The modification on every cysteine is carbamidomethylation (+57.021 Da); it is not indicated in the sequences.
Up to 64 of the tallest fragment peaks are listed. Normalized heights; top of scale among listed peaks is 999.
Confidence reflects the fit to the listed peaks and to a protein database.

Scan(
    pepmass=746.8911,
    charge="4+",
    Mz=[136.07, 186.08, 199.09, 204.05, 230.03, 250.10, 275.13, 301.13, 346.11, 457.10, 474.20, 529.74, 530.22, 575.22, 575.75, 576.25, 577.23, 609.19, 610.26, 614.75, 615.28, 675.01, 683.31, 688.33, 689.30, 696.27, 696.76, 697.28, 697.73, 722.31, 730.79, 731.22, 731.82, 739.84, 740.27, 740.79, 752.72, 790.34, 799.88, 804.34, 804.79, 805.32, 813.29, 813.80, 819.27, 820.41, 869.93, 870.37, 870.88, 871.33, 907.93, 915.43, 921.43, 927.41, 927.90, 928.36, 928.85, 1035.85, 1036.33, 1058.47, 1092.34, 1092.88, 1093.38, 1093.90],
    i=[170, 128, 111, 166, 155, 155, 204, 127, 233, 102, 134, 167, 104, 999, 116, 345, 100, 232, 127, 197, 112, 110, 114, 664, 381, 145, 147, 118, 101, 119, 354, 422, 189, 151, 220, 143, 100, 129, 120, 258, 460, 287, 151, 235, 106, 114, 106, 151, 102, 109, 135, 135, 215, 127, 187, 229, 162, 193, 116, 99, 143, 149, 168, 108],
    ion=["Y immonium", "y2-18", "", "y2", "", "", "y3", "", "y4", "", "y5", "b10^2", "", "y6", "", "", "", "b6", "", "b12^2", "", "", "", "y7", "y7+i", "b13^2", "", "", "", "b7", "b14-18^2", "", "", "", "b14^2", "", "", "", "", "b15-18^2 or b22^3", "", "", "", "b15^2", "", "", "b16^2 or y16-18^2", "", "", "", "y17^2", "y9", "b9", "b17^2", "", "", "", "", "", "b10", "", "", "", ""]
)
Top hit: TTVGHLLAQHLGYSFLDTDNLITQAAGK 99%
Modified residues: none
Formula: C133H210N36O42
Calculated monoisotopic mass: 2983.5403 Da
Mass error: -1.7 ppm
Share of listed intensity explained: 48%
Backbone bonds with an ion: 17 of 27
Precursor neutral mass: 2983.535 Da

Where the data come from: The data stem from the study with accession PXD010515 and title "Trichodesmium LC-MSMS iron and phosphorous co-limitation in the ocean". Species of origin: Trichodesmium erythraeum IMS101. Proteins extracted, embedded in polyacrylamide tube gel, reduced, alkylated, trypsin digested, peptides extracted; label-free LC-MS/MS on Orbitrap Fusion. Sample details: strain: IMS101. Proteins were proteolysed with trypsin. The data come from Orbitrap Fusion. Expect fragment mass errors of up to 0.5 m/z.